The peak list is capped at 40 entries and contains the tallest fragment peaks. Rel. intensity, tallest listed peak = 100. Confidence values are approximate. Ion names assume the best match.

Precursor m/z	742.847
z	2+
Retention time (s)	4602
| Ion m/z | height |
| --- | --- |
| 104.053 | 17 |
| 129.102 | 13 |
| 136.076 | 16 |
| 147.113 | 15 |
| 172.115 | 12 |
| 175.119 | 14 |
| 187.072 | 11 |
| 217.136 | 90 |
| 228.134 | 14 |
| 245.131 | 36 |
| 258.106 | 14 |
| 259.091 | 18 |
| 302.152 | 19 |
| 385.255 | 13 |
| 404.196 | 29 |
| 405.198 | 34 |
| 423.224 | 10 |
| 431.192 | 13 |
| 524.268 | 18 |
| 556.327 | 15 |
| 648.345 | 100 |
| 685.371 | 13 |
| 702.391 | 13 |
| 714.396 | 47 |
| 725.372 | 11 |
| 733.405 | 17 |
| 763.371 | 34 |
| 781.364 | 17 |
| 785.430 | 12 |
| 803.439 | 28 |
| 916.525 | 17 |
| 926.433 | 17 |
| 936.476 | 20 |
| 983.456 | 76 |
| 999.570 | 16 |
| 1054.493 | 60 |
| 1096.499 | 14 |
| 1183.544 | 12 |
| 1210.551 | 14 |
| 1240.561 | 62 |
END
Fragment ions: {"104.053": "imm. M", "136.076": "imm. Y", "175.119": "y1", "187.072": "int. GE", "217.136": "a2", "245.131": "b2", "258.106": "int. GEA", "302.152": "b3", "431.192": "b4", "648.345": "y6", "763.371": "y7", "926.433": "y8", "983.456": "y9", "1054.493": "y10", "1183.544": "y11", "1240.561": "y12"}
Ranking:
1. MLGEAGYDPYAAAR (near certain)
Modifications: none
Molecular formula: C65H97N17O21S
Intensity explained: 58%
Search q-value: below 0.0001
Residues the ladder does not order: M1-L2, P9-A13

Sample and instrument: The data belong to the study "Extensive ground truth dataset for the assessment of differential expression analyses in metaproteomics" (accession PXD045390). The peptides come from proteins digested with trypsin. Measured on Orbitrap Exploris 480 (HCD).